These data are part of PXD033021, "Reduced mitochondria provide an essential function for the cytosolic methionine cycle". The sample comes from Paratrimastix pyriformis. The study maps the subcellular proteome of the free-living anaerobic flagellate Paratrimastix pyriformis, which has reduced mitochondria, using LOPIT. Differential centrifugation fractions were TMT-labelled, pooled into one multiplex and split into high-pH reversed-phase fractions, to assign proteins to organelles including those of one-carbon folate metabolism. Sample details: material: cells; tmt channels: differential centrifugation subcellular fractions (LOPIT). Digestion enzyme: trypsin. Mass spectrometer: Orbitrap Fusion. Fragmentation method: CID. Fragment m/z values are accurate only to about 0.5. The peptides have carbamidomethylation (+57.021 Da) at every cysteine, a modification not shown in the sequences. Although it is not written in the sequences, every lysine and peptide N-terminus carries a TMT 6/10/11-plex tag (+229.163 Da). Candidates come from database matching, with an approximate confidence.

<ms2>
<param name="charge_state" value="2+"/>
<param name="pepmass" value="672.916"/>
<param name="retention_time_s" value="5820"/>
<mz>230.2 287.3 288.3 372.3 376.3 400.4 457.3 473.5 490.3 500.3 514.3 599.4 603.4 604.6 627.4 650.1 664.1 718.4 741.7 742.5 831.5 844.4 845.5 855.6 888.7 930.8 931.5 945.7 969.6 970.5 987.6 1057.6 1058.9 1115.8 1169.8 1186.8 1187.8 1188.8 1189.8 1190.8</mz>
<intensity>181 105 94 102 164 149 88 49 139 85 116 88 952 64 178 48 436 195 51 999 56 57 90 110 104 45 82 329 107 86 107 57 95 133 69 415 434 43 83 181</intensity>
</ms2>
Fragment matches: b6 (742.5); y3 (603.4); precursor-H2O++ (664.1); y7 (945.7); y4 (718.4); b5 (627.4); y1 (376.3); b2 (400.4); y2 (490.3); b4 (514.3); b7 (855.6); b8 (969.6); b1 (287.3); y6 (888.7); a2 (372.3); y8 (1058.9); b3 (457.3); a5 (599.4); y3 isotope (604.6); y5 (831.5)
Matches:
1) GLGGIDLNK	99%
Formula: C54[13C]8H107N13[15N]2O17 | Theoretical neutral mass: 1343.8178 Da | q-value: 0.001 | Protein match: UDP-N-acetylglucosamine--dolichyl-phosphate N-acetylglucosaminephosphotransferase (PAPYR_813, A0ABQ8UUJ2) | Protein's organism: Paratrimastix pyriformis | Observed mass: 1343.817 Da | Residues whose order the peaks leave open: none